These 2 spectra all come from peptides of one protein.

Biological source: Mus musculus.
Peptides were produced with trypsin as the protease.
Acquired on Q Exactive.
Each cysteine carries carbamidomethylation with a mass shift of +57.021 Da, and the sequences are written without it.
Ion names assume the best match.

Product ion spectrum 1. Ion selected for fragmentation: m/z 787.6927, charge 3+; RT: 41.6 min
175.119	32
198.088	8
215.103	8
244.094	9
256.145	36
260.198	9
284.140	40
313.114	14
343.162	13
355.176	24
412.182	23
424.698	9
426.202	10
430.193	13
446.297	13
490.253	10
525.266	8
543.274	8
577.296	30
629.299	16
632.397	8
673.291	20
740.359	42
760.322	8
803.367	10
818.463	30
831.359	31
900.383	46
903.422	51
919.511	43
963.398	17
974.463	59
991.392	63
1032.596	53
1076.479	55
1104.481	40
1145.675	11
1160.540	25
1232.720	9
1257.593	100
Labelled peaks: [(175.119, "y(1)"), (577.296, "y(5)"), (740.359, "y(6)"), (903.422, "y(7)"), (974.463, "y(8)"), (1160.540, "y(9)"), (1257.593, "y(10)"), (629.299, "y(10)++"), (673.291, "b(7)"), (760.322, "b(8)"), (831.359, "b(9)"), (991.392, "b(10)"), (1104.481, "b(11)"), (198.088, "b(3)-H2O"), (803.367, "a(9)"), (963.398, "a(10)"), (1076.479, "a(11)"), (215.103, "int. VD"), (256.145, "int. PW-CO"), (284.140, "int. PW"), (355.176, "int. PWA")]
Match: SGAGREDSACIPWAYYSTVDR
Match probability: 0.99

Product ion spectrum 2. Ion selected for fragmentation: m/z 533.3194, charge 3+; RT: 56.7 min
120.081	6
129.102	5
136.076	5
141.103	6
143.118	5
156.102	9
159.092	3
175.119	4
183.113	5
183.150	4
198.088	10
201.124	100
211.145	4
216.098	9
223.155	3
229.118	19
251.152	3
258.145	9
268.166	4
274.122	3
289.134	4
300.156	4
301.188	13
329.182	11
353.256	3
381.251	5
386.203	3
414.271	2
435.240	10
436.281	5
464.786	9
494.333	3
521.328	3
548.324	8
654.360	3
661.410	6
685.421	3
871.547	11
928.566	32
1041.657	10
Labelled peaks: [(435.240, "y(3)"), (548.324, "y(4)"), (661.410, "y(5)"), (871.547, "y(7)"), (436.281, "y(7)++"), (928.566, "y(8)"), (464.786, "y(8)++"), (1041.657, "y(9)"), (521.328, "y(9)++"), (685.421, "y(13)++"), (229.118, "b(2)"), (300.156, "b(3)"), (129.102, "y(1)-H2O"), (201.124, "a(2)"), (183.150, "int. PL-CO"), (198.088, "int. ASG-H2O"), (211.145, "int. PL"), (216.098, "int. ASG"), (258.145, "int. SGL"), (268.166, "int. IGP"), (274.122, "int. LC"), (289.134, "int. CK"), (329.182, "int. IASG"), (381.251, "int. LIGP")]
Match: DIASGLIGPLILCKK
Match probability: 0.99

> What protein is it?
Ceruloplasmin (Cp, Q61147).

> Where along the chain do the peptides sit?
DIASGLIGPLILCKK (187-201), SGAGREDSACIPWAYYSTVDR (860-880).

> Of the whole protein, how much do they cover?
36/1061 residues (3%).